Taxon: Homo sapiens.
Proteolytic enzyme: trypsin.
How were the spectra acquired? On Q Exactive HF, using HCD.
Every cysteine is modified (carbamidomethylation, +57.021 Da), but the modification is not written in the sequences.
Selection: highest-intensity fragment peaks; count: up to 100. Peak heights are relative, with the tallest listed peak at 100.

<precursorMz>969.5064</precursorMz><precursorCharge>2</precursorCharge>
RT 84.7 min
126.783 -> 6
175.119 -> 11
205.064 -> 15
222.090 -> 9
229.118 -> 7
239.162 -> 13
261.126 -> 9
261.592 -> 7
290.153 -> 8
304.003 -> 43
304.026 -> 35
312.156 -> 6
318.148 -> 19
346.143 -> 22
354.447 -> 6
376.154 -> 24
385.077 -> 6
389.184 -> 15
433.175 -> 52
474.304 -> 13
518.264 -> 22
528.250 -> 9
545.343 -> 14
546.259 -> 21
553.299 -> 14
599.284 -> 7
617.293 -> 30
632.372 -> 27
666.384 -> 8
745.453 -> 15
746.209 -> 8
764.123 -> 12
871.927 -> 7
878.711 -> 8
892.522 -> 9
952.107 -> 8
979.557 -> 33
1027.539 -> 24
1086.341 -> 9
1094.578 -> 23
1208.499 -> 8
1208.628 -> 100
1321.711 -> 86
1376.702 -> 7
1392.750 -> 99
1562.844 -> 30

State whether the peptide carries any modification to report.
Yes - oxidation on M3.

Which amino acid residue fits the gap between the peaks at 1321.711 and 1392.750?
The gap amounts to 71.039; the matching residue is alanine (A) at residue mass 71.037.

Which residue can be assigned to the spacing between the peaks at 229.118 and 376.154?
The difference is 147.036, which corresponds to methionine (M) with oxidation, residue mass 147.035.

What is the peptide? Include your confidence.
DLM[Oxidation]GLAINDSFLSASLVR, probability 99%

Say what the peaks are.
175.119 -> y1; 205.064 -> M[Oxidation]G internal; 229.118 -> b2; 261.126 -> LM[Oxidation] internal; 312.156 -> b3-CH4SO; 318.148 -> LM[Oxidation]G internal; 376.154 -> b3; 389.184 -> M[Oxidation]GLA internal; 433.175 -> b4; 474.304 -> y4; 518.264 -> a5; 528.250 -> b5-H2O; 545.343 -> y5; 546.259 -> b5; 553.299 -> b6-CH4SO; 599.284 -> b6-H2O; 617.293 -> b6; 632.372 -> y6; 666.384 -> b7-CH4SO; 745.453 -> y7; 892.522 -> y8; 979.557 -> y9; 1094.578 -> y10; 1208.628 -> y11; 1321.711 -> y12; 1392.750 -> y13; 1562.844 -> y15

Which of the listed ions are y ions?
y1, y4, y5, y6, y7, y8, y9, y10, y11, y12, y13 and y15.

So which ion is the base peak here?
The ion at m/z 1208.628 is y11, corresponding to the last 11 residues (NDSFLSASLVR), charge 1+.

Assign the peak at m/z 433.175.
m/z 433.175, ion b4, the first 4 residues (DLMG), charge 1+.